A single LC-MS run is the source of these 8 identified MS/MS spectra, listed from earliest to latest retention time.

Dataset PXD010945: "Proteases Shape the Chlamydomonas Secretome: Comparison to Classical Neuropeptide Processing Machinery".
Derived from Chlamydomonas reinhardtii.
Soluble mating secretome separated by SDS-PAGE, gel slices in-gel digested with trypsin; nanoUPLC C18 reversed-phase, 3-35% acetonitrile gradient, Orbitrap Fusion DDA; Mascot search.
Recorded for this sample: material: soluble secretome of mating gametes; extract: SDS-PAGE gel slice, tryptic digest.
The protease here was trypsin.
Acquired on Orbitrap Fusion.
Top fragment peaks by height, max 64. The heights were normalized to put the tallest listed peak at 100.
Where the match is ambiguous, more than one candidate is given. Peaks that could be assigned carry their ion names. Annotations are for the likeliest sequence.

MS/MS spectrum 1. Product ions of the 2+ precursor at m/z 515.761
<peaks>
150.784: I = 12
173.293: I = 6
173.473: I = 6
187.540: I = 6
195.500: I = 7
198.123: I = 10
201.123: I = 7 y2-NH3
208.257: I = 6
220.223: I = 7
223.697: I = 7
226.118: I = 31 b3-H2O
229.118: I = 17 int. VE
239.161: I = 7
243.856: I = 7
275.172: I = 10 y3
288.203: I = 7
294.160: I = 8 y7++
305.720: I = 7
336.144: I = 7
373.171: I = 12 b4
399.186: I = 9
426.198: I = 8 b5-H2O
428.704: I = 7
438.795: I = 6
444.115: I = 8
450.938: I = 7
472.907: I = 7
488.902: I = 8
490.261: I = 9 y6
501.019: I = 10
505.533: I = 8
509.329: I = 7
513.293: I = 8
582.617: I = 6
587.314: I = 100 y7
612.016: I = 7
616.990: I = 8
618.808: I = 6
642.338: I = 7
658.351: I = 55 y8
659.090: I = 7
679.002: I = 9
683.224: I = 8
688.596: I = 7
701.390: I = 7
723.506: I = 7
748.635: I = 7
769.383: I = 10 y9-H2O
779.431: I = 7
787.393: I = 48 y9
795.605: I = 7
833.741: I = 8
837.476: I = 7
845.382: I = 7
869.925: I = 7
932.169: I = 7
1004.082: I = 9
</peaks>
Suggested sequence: GSVEAPGSAGAK [probable, 90%]
PTMs: none | Measured neutral mass: 1029.507 Da

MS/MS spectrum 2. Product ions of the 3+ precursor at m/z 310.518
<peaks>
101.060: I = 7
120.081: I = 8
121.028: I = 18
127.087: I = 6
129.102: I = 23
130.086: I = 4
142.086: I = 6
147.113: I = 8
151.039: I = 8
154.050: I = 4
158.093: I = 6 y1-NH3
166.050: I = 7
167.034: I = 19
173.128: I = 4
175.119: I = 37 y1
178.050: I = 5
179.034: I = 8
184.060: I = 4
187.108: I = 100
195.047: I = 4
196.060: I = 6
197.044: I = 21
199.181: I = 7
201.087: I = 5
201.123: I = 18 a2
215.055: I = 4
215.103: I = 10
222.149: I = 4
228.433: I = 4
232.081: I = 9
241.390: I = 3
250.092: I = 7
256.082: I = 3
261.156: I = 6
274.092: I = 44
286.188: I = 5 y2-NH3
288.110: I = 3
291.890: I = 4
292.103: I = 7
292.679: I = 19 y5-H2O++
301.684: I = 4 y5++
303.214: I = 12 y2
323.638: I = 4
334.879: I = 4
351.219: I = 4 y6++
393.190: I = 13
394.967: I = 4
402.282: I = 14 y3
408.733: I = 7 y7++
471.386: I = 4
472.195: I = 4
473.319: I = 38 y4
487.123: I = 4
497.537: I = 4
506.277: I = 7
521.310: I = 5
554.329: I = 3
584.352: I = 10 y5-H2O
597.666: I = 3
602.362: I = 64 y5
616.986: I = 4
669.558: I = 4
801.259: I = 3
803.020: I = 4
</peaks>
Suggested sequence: IDVEAVKR [confident, 99%]
PTMs: none | Measured neutral mass: 928.532 Da

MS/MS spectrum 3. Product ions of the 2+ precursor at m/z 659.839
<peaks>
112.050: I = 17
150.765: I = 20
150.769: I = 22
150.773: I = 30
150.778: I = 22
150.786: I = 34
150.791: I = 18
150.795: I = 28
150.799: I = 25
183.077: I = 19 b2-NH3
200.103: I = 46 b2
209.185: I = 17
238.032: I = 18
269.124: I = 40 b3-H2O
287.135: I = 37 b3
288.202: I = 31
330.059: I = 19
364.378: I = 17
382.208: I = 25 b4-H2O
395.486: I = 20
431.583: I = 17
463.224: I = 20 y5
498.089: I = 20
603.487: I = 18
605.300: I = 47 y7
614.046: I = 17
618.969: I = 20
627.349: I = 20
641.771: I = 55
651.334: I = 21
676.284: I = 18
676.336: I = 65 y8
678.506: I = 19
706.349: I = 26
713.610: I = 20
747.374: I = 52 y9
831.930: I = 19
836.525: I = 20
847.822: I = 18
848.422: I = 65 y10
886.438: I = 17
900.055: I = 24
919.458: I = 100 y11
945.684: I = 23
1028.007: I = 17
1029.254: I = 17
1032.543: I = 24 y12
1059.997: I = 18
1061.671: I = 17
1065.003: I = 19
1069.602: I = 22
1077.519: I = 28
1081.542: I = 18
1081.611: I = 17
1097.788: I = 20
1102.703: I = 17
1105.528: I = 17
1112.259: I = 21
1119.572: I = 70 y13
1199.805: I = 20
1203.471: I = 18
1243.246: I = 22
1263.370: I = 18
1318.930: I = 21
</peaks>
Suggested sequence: AQSIATAAAASSGGR [confident, 99%]
PTMs: none | Measured neutral mass: 1317.663 Da

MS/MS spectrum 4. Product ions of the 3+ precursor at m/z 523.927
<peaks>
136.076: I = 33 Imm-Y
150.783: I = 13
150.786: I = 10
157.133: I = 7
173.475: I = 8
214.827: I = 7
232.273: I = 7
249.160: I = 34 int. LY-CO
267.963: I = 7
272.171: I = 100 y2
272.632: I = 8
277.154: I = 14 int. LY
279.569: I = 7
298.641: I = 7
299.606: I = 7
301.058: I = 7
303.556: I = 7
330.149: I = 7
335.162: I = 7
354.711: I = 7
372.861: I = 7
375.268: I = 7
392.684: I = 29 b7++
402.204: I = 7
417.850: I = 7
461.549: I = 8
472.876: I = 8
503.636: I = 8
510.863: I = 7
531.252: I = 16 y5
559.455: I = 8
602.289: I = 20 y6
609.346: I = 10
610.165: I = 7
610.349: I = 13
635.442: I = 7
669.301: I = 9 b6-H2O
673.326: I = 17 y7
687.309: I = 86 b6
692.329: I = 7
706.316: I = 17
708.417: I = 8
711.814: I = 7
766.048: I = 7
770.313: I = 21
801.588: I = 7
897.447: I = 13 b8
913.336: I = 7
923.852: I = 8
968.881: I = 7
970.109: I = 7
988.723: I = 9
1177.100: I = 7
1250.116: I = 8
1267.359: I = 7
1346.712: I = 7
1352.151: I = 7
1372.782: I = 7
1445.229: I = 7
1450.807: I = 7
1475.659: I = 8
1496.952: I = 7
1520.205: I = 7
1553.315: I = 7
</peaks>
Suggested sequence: HTLYDGPLAAGSDPR [probable, 90%]
PTMs: none | Measured neutral mass: 1568.759 Da

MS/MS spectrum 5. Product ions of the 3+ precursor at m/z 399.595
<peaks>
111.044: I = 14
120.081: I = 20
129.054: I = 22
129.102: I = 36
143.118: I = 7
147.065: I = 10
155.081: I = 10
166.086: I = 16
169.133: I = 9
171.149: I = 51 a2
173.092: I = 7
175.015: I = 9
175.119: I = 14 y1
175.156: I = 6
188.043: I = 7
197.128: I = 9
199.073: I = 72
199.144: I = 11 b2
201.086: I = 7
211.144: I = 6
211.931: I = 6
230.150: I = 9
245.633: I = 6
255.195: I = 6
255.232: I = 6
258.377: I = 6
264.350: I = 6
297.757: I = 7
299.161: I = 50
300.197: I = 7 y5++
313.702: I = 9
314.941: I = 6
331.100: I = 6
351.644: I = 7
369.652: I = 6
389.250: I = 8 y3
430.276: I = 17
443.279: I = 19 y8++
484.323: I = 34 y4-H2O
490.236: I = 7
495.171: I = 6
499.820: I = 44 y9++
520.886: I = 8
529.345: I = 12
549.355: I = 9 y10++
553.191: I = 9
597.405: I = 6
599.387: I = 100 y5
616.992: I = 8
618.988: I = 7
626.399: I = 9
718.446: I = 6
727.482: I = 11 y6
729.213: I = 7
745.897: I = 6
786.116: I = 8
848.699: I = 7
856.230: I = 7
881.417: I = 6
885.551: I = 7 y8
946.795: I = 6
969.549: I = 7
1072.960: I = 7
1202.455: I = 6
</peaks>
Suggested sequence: VVLGTKPITLR [confident, 99%]
PTMs: none | Measured neutral mass: 1195.763 Da

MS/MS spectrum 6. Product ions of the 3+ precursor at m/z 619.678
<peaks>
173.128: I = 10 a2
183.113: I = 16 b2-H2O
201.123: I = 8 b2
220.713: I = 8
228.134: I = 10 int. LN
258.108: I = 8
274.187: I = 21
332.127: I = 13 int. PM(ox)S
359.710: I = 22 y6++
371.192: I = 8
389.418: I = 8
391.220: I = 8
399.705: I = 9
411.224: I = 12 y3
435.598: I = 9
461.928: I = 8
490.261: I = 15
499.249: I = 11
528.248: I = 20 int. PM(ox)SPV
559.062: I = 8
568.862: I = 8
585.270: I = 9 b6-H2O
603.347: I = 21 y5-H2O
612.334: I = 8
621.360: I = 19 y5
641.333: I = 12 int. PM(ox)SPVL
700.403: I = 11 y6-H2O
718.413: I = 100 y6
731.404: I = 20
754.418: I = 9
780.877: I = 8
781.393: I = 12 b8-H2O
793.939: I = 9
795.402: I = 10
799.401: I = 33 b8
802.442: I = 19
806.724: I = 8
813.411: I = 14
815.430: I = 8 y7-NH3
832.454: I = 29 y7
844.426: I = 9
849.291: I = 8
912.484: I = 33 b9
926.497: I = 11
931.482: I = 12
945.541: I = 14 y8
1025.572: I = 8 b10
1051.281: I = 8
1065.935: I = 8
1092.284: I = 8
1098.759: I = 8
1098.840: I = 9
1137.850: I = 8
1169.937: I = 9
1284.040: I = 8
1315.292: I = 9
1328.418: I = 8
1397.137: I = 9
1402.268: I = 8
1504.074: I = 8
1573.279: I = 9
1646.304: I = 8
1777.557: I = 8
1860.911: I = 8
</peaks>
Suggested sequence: VTAPM(ox)SPVLLNPPLTYK [probable, 90%]
PTMs: oxidation on M5 | Measured neutral mass: 1856.012 Da

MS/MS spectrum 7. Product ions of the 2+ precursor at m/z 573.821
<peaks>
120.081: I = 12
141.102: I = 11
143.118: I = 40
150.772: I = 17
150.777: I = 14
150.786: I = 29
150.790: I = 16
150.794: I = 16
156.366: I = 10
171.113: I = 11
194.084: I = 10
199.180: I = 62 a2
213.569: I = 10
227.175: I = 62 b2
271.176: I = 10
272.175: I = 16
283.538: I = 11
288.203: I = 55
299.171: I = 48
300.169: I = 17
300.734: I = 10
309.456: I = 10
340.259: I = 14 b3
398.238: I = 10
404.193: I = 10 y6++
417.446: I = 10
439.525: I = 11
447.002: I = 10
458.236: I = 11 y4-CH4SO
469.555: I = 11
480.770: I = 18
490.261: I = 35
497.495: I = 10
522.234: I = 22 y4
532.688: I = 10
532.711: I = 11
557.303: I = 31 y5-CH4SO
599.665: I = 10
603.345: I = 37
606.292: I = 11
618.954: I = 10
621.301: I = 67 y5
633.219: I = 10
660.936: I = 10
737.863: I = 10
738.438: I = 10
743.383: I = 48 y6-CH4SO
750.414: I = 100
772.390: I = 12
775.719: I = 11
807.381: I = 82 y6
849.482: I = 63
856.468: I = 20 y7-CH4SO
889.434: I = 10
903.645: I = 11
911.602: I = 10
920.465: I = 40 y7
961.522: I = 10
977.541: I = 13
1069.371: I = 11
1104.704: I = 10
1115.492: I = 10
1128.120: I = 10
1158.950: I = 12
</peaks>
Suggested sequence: LLLWVEM(ox)AR [confident, 99%]
PTMs: oxidation on M7 | Measured neutral mass: 1145.627 Da

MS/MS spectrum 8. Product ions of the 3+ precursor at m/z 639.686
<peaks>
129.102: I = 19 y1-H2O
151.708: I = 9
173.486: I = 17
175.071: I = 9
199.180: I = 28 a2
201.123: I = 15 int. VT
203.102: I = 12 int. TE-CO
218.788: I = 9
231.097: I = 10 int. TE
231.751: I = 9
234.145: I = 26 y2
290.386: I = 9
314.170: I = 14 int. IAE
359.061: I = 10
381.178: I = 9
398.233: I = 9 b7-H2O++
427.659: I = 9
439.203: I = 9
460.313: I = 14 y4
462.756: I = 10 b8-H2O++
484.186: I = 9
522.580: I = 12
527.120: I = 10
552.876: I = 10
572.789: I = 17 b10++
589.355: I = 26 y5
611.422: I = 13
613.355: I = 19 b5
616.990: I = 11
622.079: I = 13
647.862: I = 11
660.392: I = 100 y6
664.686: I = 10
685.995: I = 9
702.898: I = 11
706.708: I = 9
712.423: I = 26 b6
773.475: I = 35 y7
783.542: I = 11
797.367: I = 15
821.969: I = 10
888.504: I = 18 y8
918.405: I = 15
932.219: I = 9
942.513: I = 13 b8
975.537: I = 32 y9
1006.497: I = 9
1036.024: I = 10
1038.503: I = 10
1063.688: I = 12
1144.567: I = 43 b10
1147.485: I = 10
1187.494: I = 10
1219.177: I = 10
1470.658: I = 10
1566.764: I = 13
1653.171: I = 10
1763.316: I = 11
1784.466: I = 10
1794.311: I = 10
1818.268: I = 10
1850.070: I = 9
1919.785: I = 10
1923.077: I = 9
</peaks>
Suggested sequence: LLKEEVTESDIAEIISK [confident, 99%]
PTMs: none | Measured neutral mass: 1916.036 Da